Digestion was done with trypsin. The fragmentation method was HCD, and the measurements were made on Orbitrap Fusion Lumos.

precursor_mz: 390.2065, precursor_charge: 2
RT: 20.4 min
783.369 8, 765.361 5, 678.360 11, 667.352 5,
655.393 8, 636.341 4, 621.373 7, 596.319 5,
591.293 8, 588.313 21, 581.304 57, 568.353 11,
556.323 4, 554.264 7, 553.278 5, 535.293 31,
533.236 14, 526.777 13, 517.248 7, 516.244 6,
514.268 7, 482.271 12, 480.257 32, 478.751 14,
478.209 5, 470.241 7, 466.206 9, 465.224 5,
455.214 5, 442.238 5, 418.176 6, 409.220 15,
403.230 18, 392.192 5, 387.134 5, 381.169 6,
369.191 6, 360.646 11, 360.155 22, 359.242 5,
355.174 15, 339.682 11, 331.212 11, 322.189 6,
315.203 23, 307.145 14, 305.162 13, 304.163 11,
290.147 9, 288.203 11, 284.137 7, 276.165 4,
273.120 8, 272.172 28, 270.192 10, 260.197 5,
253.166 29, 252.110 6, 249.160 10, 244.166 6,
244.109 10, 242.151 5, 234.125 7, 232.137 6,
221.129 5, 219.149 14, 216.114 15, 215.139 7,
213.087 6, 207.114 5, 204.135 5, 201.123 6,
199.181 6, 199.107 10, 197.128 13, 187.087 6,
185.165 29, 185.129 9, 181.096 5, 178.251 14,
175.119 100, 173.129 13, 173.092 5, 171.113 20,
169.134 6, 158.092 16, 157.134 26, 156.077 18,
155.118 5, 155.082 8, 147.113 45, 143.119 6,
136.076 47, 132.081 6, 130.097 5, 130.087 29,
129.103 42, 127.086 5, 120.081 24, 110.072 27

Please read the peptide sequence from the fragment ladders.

For the precursor at m/z 390.2065 in charge state 2+, the neutral mass is 778.398 Da.

y series (read from the C-terminus; start 19.018, water plus a proton):
y1 175.119: +156.101 = R
y2 322.189: +147.070 = F
y3 409.220: +87.031 = S
y4 480.257: +71.037 = A
y5 581.304: +101.047 = T
y6 678.360: +97.056 = P
From the final y ion to the full peptide (MH+): 101.05 = T

Calculated mass 778.397 Da; matched peptide TPTASFR.

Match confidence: high
Ion assignments:
175.119 → y1
322.189 → y2
409.220 → y3
480.257 → y4
581.304 → y5
678.360 → y6
339.682 → y6^2
199.107 → b2
158.092 → y1-NH3
305.162 → y2-NH3
392.192 → y3-NH3
181.096 → b2-H2O
171.113 → a2
120.081 → imm(F)